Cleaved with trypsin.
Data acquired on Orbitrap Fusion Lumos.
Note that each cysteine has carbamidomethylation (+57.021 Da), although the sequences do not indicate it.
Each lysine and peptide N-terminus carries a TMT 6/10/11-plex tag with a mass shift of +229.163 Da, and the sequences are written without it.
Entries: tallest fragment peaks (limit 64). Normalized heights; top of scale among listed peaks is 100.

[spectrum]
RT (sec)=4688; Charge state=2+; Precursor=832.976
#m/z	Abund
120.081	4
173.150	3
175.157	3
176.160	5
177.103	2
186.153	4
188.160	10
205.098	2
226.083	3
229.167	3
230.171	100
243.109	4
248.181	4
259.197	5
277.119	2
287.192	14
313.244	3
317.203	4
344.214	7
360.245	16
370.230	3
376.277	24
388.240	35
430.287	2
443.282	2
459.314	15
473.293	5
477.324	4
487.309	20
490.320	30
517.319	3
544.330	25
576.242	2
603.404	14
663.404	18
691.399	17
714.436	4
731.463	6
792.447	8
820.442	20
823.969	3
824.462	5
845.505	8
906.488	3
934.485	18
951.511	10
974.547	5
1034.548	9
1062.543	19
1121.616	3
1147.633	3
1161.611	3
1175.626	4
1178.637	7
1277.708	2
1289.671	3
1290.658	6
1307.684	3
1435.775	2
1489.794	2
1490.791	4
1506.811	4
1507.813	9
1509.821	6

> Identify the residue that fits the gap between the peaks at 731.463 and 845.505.
Observed 114.042, residue mass 114.043, matched to asparagine (N).

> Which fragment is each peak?
376.277 (y(1)); 490.320 (y(2)); 603.404 (y(3)); 731.463 (y(4)); 845.505 (y(5)); 974.547 (y(6)); 1121.616 (y(7)); 1178.637 (y(8)); 1277.708 (y(9)); 287.192 (b(1)); 388.240 (b(2)); 487.309 (b(3)); 544.330 (b(4)); 691.399 (b(5)); 820.442 (b(6)); 934.485 (b(7)); 1062.543 (b(8)); 1175.626 (b(9)); 1289.671 (b(10)); 473.293 (y(2)-NH3); 714.436 (y(4)-NH3); 1161.611 (y(8)-NH3); 370.230 (b(2)-H2O); 259.197 (a(1)); 360.245 (a(2)); 459.314 (a(3)); 663.404 (a(5)); 792.447 (a(6)); 906.488 (a(7)); 1034.548 (a(8)); 1147.633 (a(9)); 823.969 (parent-H2O++); 824.462 (parent-NH3++); 177.103 (GF-CO internal); 205.098 (GF internal); 243.109 (NQ internal); 277.119 (FE internal); 120.081 (F immonium); 230.171 (cleaved tag)

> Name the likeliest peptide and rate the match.
GTVGFENQINK
Match probability: 99%

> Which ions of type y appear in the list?
y1, y2, y3, y4, y5, y6, y7, y8 and y9.

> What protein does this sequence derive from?
Glutamate decarboxylase 1 (Gad1, P48318), residues 471 to 481.

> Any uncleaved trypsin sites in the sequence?
No site was missed.

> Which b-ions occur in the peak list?
b1, b2, b3, b4, b5, b6, b7, b8, b9 and b10.